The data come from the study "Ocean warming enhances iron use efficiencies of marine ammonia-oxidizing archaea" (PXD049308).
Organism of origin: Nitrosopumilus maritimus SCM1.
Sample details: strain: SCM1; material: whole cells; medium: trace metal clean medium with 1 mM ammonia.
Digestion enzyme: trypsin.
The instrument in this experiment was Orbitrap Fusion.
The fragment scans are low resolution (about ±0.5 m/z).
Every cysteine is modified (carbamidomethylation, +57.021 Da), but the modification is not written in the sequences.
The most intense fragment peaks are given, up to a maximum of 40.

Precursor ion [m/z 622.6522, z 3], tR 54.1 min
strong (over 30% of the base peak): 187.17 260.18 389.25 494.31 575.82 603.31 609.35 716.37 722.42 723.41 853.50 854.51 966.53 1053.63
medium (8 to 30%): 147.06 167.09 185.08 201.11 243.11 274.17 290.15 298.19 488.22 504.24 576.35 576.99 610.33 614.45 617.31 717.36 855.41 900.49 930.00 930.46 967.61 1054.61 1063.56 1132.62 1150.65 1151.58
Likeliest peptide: VCEVDIPSLMLDYALK [98%]
Modified residues: only the fixed ones
Source protein: Lysine biosynthesis enzyme LysX (Nmar_1295, A9A1L2)
Protein's organism: Nitrosopumilus maritimus
Measured neutral mass: 1864.935 Da
Explained peaks: 147.06 is y1, 243.11 is y2-NH3 or b2-NH3, 260.18 is y2 or b2, 389.25 is b3, 488.22 is b4, 494.31 is y4, 575.82 is y10^2+, 603.31 is b5, 609.35 is y5, 610.33 is y5 iso1, 716.37 is b6, 717.36 is b6 iso1, 722.42 is y6, 723.41 is y6 iso1, 853.50 is y7, 854.51 is y7 iso1, 900.49 is b8, 966.53 is y8, 967.61 is y8 iso1, 1053.63 is y9, 1054.61 is y9 iso1, 1132.62 is y10-H2O, 1150.65 is y10, 1151.58 is y10 iso1